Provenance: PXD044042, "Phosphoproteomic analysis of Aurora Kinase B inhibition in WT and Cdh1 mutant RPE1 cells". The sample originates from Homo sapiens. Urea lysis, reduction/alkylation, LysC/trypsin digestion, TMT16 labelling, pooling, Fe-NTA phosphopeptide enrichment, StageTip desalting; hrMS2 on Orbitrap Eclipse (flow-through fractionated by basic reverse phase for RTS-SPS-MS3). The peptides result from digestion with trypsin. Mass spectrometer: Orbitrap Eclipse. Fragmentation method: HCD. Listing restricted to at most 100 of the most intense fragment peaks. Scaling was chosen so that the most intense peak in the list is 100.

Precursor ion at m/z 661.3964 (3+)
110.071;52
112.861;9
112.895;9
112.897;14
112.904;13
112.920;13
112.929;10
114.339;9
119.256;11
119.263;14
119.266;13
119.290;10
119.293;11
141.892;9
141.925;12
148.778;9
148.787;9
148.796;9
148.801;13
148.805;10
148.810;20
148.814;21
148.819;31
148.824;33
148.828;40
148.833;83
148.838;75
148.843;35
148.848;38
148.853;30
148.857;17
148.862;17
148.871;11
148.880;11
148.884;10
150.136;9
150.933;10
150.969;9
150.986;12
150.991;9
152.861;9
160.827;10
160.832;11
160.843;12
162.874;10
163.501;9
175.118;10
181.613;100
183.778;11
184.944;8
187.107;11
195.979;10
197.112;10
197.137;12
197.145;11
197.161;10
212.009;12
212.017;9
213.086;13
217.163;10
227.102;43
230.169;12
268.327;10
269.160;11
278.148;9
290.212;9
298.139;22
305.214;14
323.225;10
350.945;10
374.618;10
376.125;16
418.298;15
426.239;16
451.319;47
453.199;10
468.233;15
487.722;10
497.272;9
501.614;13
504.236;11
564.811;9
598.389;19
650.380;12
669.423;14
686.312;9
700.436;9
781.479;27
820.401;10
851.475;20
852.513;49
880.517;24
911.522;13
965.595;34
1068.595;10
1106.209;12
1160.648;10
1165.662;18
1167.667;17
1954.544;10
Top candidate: [+304.2071]-LYSLALHPNAFK[+304.2071]
Match probability: 0.99
Mods: a TMTpro tag on the N-terminus and a TMTpro tag on K12
Elemental formula: C82[13C]14H150N18[15N]4O22
Monoisotopic mass: 1981.1646 Da
Precursor mass error: +1.4 ppm
Explained intensity: 18%
Cleavages seen: 8 of 11
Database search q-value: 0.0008
Protein: DNA-dependent protein kinase catalytic subunit (PRKDC, P78527)
Protein positions: 1063-1074
Organism: Homo sapiens
Order taken from the database: Y2-L4, P8-N9
Marked peaks: immonium H 110.071, b(5) 852.513, y(1) 451.319, b(6) 965.595, b(4) 781.479, y(5) 880.517, y(2) 598.389, b(1) 418.298, tag ion 305.214, y(3) 669.423, b(3)-H2O 650.380